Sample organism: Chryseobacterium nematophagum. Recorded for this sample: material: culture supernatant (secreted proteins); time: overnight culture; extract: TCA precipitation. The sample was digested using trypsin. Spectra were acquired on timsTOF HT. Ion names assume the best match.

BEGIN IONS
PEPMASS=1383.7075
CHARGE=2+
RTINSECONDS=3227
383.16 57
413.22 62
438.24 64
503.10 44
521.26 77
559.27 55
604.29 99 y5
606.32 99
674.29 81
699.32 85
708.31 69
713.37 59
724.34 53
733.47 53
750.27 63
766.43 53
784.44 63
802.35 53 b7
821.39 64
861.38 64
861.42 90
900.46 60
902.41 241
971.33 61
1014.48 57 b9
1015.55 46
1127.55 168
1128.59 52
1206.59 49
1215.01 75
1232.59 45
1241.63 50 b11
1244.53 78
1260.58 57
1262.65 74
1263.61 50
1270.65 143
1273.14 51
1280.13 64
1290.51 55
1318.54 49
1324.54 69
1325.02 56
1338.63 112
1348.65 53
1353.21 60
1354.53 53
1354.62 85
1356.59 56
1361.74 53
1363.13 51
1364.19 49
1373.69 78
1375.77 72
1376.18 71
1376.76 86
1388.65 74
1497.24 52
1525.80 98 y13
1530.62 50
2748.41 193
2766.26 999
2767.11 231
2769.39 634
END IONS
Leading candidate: NLPNM(ox)SEVIINPQLENIVQNVDEK [0.60]